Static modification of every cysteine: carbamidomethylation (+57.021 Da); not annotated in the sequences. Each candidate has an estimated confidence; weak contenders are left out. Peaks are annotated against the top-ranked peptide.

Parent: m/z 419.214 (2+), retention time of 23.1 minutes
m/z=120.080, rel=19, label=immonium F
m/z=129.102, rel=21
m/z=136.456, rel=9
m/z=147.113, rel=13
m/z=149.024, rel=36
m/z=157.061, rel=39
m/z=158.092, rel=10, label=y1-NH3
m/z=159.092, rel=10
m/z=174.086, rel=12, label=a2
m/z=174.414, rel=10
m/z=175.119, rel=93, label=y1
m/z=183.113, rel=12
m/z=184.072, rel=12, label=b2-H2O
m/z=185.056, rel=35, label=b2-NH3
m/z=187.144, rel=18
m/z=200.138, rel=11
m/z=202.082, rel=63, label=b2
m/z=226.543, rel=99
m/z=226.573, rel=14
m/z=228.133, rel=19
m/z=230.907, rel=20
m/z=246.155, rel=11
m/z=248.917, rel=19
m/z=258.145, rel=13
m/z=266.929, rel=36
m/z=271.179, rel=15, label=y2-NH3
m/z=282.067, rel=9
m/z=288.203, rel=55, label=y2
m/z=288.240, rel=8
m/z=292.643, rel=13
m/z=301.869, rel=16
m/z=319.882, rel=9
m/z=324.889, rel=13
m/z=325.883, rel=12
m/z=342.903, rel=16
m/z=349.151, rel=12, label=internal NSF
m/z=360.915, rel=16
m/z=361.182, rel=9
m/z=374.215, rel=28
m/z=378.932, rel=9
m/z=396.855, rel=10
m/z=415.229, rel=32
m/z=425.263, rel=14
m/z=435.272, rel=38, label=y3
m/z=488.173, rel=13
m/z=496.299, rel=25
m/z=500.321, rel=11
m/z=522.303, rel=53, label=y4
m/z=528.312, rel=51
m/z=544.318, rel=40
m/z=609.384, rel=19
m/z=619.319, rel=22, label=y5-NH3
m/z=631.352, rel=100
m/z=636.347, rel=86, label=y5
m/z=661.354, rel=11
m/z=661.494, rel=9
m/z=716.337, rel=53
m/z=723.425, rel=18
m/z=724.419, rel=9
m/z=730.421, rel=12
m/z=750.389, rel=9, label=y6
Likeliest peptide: SNNSFLR
Certainty: firm, 99%
Calculated monoisotopic mass: 836.4141 Da | Intensity explained: 35% | Cleavages seen: 6 of 6 | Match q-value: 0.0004 | Source protein: Eukaryotic translation initiation factor 3 subunit C (NIP1, S8FND6) | Location: 472-478 | Precursor neutral mass: 836.413 Da | Order not shown by the fragments: none

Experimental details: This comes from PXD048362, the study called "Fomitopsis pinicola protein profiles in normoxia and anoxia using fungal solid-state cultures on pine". Taxon: Fomitopsis pinicola. Digest: trypsin. What were the spectra measured on? Orbitrap Exploris 480.